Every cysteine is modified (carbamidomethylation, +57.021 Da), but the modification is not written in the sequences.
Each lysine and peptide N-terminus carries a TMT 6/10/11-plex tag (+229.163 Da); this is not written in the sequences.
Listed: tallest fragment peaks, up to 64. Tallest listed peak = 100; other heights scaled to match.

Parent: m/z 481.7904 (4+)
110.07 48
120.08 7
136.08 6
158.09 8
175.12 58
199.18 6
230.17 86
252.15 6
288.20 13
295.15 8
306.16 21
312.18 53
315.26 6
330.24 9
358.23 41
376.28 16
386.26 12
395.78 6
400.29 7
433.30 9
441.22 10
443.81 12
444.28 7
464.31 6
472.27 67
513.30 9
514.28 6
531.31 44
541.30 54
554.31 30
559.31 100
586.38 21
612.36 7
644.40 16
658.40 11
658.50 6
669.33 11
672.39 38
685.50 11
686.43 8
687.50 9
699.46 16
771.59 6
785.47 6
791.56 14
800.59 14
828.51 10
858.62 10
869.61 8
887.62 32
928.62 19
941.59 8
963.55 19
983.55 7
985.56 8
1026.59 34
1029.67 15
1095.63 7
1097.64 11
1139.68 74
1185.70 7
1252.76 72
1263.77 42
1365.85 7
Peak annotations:
- 110.07: immonium H
- 158.09: y1-NH3
- 175.12: y1
- 230.17: cleaved tag
- 295.15: y2-NH3
- 312.18: y2
- 330.24: a1
- 358.23: b1
- 441.22: y3
- 444.28: a2
- 472.27: b2
- 531.31: a3
- 541.30: b3-H2O
- 554.31: y4
- 559.31: b3
- 586.38: int LKD
- 644.40: a4
- 669.33: y5
- 672.39: b4
- 699.46: int ILKD
- 785.47: b5
- 1026.59: y6
- 1139.68: y7
- 1252.76: y8
- 1365.85: y9
Potential peptides:
#1 QNSLILKDLEHR (confidence 0.99)
Modified residues: only the fixed ones; Mass error: +0.9 ppm; Intensity explained: 68%; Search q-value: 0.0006; Protein match: Progesterone-induced-blocking factor 1 (PIBF1, Q8WXW3); Residues: 590-601; Species: Homo sapiens; Observed mass: 1923.132 Da

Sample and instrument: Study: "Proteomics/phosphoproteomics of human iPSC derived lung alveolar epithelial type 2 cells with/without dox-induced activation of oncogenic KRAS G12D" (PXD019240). Taxonomy: Homo sapiens. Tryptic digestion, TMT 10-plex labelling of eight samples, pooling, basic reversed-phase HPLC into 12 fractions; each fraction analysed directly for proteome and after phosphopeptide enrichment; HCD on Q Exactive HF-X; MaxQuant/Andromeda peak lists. The sample: strain: iPSC line with NKX2-1 GFP and SFTPC tdTomato reporters; material: iPSC-derived alveolar epithelial type 2 cells; genotype: doxycycline-inducible KRAS G12D in AAVS1; extract: whole proteome; tmt mix: doxycycline vs vehicle. The digestion used trypsin. Which instrument? Q Exactive HF-X. Processing: isotope clusters collapsed and converted to charge 1; other peaks left as measured.